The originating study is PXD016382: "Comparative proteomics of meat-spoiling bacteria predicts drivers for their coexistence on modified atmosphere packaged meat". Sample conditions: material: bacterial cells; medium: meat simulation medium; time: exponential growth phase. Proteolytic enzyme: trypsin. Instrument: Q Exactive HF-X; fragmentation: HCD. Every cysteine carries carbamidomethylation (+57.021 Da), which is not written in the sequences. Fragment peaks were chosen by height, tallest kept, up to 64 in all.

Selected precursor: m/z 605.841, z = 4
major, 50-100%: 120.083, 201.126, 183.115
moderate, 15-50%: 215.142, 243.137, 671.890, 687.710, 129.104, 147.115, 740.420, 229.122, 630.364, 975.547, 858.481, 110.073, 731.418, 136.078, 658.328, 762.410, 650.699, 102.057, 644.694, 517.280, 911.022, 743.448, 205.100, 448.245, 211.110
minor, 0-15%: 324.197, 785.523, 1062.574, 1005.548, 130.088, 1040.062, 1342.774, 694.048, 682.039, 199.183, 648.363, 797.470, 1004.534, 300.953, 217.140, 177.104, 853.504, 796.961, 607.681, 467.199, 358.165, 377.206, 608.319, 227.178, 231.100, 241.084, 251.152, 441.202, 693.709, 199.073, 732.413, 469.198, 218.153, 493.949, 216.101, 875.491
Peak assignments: 102.057 a1+, 110.073 H immonium, 129.104 y1-H2O+, 130.088 y1-NH3+, 147.115 y1+, 199.183 LI-CO internal, 201.126 a2+, 211.110 b2-H2O+, 215.142 LE-CO internal, 227.178 LI internal, 229.122 b2+, 231.100 TE internal, 243.137 LE internal, 251.152 IH internal, 324.197 b3-H2O+, 358.165 EDL internal, 377.206 y3+, 448.245 y4+, 493.949 y13+++, 607.681 y16+++, 648.363 y6+, 650.699 y17+++, 671.890 y12++, 682.039 b18+++, 693.709 y18+++, 694.048 y18+++ isotope, 731.418 y13-H2O++, 740.420 y13++, 762.410 y7+, 796.961 y14++, 797.470 y14++ isotope, 853.504 y15++, 875.491 y8+, 911.022 y16++, 975.547 y17++, 1004.534 y9+, 1040.062 y18++, 1342.774 y12+
Sequence: EVLEEDLIHPLKEINSIATEK
Confidence: good
PTMs: none
Molecular formula: C107H178N26O37
Theoretical neutral mass: 2419.2846 Da
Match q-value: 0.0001
Source protein: Stage 0 sporulation family protein (RAK27_12015, A0AAW9K0I5)
Taxon: Carnobacterium maltaromaticum
Observed mass: 2419.335 Da
Further peaks fit a co-eluting peptide: FGFDLLNGQAK [z=2] - 205.100 b2+, 218.153 y2+, 467.199 b4+, 517.280 y5+, 630.364 y6+, 743.448 y7+, 858.481 y8+, 1005.548 y9+, 1062.574 y10+